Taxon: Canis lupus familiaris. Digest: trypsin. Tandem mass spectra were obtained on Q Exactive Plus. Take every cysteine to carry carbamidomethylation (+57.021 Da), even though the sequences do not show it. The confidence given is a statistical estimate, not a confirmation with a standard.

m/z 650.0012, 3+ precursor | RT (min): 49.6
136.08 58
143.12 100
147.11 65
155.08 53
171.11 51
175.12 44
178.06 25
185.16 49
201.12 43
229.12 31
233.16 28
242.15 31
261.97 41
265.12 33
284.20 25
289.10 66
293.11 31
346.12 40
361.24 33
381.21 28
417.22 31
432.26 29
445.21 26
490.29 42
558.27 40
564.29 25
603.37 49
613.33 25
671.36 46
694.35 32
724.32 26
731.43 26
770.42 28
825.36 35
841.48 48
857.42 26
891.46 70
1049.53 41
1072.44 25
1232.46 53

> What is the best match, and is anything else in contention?
VLCQGLVESACQLETLK (prob. 99%)

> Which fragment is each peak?
147.11 (y1), 185.16 (a2), 346.12 (int. CQG), 361.24 (y3), 490.29 (y4), 558.27 (b5), 603.37 (y5), 671.36 (b6), 731.43 (y6), 770.42 (b7), 891.46 (y7), 1049.53 (y9)

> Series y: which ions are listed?
y1, y3, y4, y5, y6, y7 and y9.

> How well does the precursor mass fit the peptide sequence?
Calc. m/z 650.0008, error +0.6 ppm.

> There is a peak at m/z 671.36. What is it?
m/z: 671.36 | Ion: b6 | Description: the first 6 residues (VLCQGL), charge 1+